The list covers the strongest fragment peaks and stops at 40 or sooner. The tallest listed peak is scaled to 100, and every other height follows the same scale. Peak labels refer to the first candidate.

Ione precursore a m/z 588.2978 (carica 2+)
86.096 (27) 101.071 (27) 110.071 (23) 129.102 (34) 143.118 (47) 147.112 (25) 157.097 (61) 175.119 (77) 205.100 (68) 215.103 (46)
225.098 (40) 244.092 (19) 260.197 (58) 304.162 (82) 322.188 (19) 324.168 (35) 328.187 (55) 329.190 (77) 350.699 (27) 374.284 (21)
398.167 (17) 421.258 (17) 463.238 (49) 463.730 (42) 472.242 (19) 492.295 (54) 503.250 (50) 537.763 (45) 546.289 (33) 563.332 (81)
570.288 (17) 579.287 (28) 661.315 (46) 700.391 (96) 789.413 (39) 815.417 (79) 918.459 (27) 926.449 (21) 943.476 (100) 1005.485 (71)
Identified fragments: y1+ +R (175.12); y2+ +E (304.16); y4+ +LE (546.29); y5+ +D (661.32); y6+ +K (789.41); y7+ +E (918.46); y8+ +S (1005.49); y8++ (503.25); a2+ (143.12); immonium L/I (86.10)
Proposed sequence: GISEKDLEER
ID confidence: 99%
Chemical formula: C48H82N14O20 | Monoisotopic mass: 1174.5830 Da | Share of listed intensity explained: 28% | Bond coverage: 7 of 9 | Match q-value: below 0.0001 | Stretches of unproven order: G1-I2, L7-E8

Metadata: Sampled organism(s): Toxoplasma gondii ME49. Recorded for this sample: strain: ME49; extract: in-gel tryptic digest. Protease used: trypsin. Data were collected on Orbitrap Eclipse.